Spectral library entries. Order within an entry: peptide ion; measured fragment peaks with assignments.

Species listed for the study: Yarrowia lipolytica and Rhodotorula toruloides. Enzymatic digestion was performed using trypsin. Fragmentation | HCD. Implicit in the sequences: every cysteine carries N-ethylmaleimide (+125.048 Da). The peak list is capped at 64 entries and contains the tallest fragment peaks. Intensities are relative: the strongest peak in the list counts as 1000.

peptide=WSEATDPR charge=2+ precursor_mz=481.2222
```text
- 272.1706;1000 (y2)
- 159.0907;232 (W immonium)
- 775.3574;176 (y7)
- 688.3254;138 (y6)
- 559.2822;72 (y5)
- 257.0909;65
- 386.1342;58
- 130.0642;58
- 170.0590;53
- 274.1177;46 (b2)
- 175.1179;41 (y1)
- 385.1504;39 (b3-H2O)
- 457.1702;37
- 132.0798;33
- 673.2459;32
- 690.2721;30 (b6)
- 488.2457;29 (y4)
- 655.2341;29
- 246.1229;28 (a2)
- 368.1226;24
- 540.2086;22
- 229.0960;22
- 255.1438;21 (y2-NH3)
- 288.1182;21 (int SEA)
- 358.1389;20
- 472.7078;20 (precursor-NH3²⁺)
- 388.8665;20
- 403.1600;20 (b3)
- 830.3622;19
- 672.2622;19 (b6-H2O)
- 228.1120;18
- 256.1064;18 (b2-H2O)
- 558.2185;17
- 474.1964;16 (b4)
- 239.0802;15
- 417.1609;14 (int EATD)
- 272.1991;14
- 757.3495;14 (y7-H2O)
- 387.1968;14 (y3)
- 217.0810;13 (int SE)
- 156.0800;13
- 429.1764;12
- 486.1832;12
- 270.1077;11 (int SEA-H2O)
- 254.1603;11 (y2-H2O)
- 504.1921;11
- 381.1393;11
```
ID confidence: very strong, 99%

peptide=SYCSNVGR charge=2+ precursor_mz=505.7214
```text
- 760.3438;1000 (y6)
- 223.1080;781 (a2)
- 532.2865;250 (y5)
- 251.1031;103 (b2)
- 201.0694;100
- 380.6753;90 (y6²⁺)
- 136.0756;79 (Y immonium)
- 445.2546;63 (y4)
- 427.7735;42
- 232.1410;42 (y2)
- 462.2070;36 (y7²⁺)
- 331.2098;29 (y3)
- 175.1189;29 (y1)
- 178.0863;27
- 743.3206;20 (y6-NH3)
- 923.4133;17 (y7)
- 244.1654;17
- 372.1622;16 (y6-NH3²⁺)
- 316.0965;16 (int CS)
- 760.2086;16
- 173.1284;16
- 364.1325;14
- 147.1128;14
- 341.2198;14
- 129.1021;14
- 288.1024;13 (int CS-CO)
- 430.1413;12 (int CSN)
- 479.1583;12 (b3)
- 223.0876;12
- 178.3293;12
- 178.3111;11
- 583.2867;11
- 110.0712;10
```
ID confidence: very strong, 99%

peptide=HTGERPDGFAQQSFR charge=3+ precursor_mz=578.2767
```text
- 572.2729;1000 (precursor-H2O³⁺)
- 798.3799;510 (y14²⁺)
- 747.8569;317 (y13²⁺)
- 110.0707;244 (H immonium)
- 803.3725;223
- 940.4598;103 (y8)
- 239.1133;62 (b2)
- 388.1774;46 (b7-H2O²⁺)
- 397.1827;36 (b7²⁺)
- 1152.5372;35 (y10)
- 566.5979;32
- 789.3744;30 (y14-H2O²⁺)
- 736.3716;24 (y6)
- 656.2993;24
- 557.5968;23
- 563.6010;23
- 175.1184;23 (y1)
- 665.3358;21 (y5)
- 537.2771;19 (y4)
- 195.0871;17
- 166.0969;17
- 654.8249;16 (y11²⁺)
- 776.3657;16
- 555.2518;15
- 211.1183;14 (a2)
- 120.0802;14 (F immonium)
- 666.2858;13
- 566.2687;12
- 781.3588;11
- 598.7767;11 (b11²⁺)
- 719.3461;11 (y12²⁺)
- 697.3141;11 (b13-H2O²⁺)
```
ID confidence: very strong, 99%

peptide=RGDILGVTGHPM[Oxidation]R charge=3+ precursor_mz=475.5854
```text
- 454.2530;1000 (precursor-CH4SO³⁺)
- 612.3466;679 (b6)
- 419.2070;393 (y3)
- 869.4836;320 (b9)
- 355.2085;282 (y3-CH4SO)
- 711.4149;261 (b7)
- 442.2409;246 (b4)
- 714.3348;233 (y6)
- 650.3373;231 (y6-CH4SO)
- 489.7780;205
- 110.0706;200 (H immonium)
- 613.2881;185 (y5)
- 357.6707;177 (y6²⁺)
- 549.2891;162 (y5-CH4SO)
- 503.7755;161 (b10²⁺)
- 469.5824;140 (precursor-H2O³⁺)
- 704.3570;139
- 683.4197;135 (a7)
- 278.6362;114 (y4²⁺)
- 555.3256;105 (b5)
- 329.1564;98 (b3)
- 325.6719;98 (y6-CH4SO²⁺)
- 556.2663;88 (y4)
- 806.4262;88 (y8-CH4SO)
- 870.4289;75 (y8)
- 406.7352;73 (b8²⁺)
- 575.3162;73
- 812.4598;70 (b8)
- 448.2502;70
- 492.2663;67 (y4-CH4SO)
- 175.1182;62 (y1)
- 307.1472;56 (y5²⁺)
- 306.6764;44 (b6²⁺)
- 218.0952;43
- 435.7168;43 (y8²⁺)
- 469.9112;41 (precursor-NH3³⁺)
- 246.6371;40 (y4-CH4SO²⁺)
- 397.7298;40 (b8-H2O²⁺)
- 841.4882;39 (a9)
- 167.0921;36 (int GH-CO)
- 170.0916;35
- 407.2053;32 (y7²⁺)
- 296.1353;30 (int TGH)
- 584.3507;30 (a6)
- 470.5773;30
- 129.1015;30
- 278.1657;29 (b5²⁺)
- 845.3813;29
- 825.4579;29
- 403.7176;29 (y8-CH4SO²⁺)
- 527.3295;28 (a5)
- 445.2439;28
- 275.1474;26 (y5-CH4SO²⁺)
- 1006.5423;26 (b10)
- 246.0904;26
- 625.8195;24 (b12²⁺)
- 195.0872;22 (int GH)
- 634.8247;22 (y12²⁺)
- 210.1063;22 (y3²⁺)
- 430.5793;22
- 595.3174;21 (b6-NH3)
- 426.2409;20 (b9-H2O²⁺)
- 749.4051;19 (y7-CH4SO)
- 480.7731;18
```
ID confidence: very strong, 99%